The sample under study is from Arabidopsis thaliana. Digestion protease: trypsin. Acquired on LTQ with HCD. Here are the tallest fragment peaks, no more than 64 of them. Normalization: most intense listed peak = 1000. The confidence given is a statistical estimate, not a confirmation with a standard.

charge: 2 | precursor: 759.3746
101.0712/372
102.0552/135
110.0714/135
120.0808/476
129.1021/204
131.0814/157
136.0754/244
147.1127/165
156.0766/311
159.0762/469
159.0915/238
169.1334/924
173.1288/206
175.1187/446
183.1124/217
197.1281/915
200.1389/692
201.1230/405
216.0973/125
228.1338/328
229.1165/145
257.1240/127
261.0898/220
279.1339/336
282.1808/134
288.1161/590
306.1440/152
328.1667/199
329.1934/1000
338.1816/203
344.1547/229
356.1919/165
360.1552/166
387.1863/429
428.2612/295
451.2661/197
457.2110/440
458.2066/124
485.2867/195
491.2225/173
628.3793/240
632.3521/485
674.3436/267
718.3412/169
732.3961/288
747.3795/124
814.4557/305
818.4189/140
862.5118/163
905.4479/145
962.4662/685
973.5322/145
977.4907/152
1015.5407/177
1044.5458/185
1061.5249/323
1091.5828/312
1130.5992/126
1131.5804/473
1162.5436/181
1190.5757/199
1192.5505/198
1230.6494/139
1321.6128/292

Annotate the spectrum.
175.1187  y1 +R
485.2867  y4 +PNV
632.3521  y5 +F
747.3795  y6 +D
818.4189  y7 +A
905.4479  y8 +S
962.4662  y9 +G
1061.5249  y10 +V
1190.5757  y11 +E
1321.6128  y12 +M
197.1281  b2 +PV
328.1667  b3 +M
457.2110  b4 +E
169.1334  a2
216.0973  internal GSA
360.1552  internal VME
102.0552  imm(E)
120.0808  imm(F)

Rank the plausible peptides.
- PVMEVGSADFPNVR (0.99)